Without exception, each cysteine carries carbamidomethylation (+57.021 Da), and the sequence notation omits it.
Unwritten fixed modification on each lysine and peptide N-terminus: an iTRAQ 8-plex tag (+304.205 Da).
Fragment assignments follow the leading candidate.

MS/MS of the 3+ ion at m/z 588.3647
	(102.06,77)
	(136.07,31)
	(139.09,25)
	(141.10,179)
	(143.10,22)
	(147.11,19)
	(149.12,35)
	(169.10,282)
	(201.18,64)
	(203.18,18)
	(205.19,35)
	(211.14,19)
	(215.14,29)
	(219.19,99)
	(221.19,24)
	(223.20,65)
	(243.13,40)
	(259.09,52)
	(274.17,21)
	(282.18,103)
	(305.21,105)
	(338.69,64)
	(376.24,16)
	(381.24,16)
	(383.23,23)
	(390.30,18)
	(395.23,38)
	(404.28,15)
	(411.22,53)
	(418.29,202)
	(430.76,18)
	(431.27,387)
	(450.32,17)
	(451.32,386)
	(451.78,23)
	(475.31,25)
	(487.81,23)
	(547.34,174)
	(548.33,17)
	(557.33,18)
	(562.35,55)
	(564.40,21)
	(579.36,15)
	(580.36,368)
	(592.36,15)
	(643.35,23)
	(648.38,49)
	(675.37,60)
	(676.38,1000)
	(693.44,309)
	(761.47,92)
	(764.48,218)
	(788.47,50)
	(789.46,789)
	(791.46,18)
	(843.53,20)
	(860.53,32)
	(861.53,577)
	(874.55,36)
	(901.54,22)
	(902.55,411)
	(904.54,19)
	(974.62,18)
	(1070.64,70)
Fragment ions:
| m/z | ion |
|---|---|
| 451.32 | y1+ |
| 580.36 | y2+ |
| 693.44 | y3+ |
| 764.48 | y4+ |
| 861.53 | y5+ |
| 431.27 | y5++ |
| 974.62 | y6+ |
| 487.81 | y6++ |
| 418.29 | b1+ |
| 547.34 | b2+ |
| 676.38 | b3+ |
| 789.46 | b4+ |
| 902.55 | b5+ |
| 1070.64 | b7+ |
| 562.35 | y2-H2O+ |
| 390.30 | a1+ |
| 648.38 | a3+ |
| 761.47 | a4+ |
| 874.55 | a5+ |
| 141.10 | int(PA-CO) |
| 169.10 | int(PA) |
| 211.14 | int(LP) |
| 215.14 | int(Q(+0.98)I-CO) |
| 243.13 | int(Q(+0.98)I) |
| 259.09 | int(EQ(+0.98)) |
| 282.18 | int(LPA) |
| 411.22 | int(PALE) |
| 102.06 | Imm-E |
| 305.21 | tag ion |
Plausible peptides:
  IEQ(+0.98)ILPALEK (confidence 99%)
PTMs: deamidation on Q3
Elemental formula: C67[13C]14H139N17[15N]2O23
Error: +1.2 ppm
Matched intensity: 85%
Bonds covered: 9 of 9
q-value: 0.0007
From protein: Uncharacterized protein (PTTT1_LOCUS25444, A0A8J9X4F5)
Taxon: Phaeodactylum tricornutum
Order not fixed by the main ion series: none

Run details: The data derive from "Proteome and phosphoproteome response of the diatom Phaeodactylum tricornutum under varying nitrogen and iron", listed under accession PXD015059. The sample originates from Phaeodactylum tricornutum. Sample conditions: material: cells. Protease for the digest: trypsin. Recorded on LTQ Orbitrap Velos.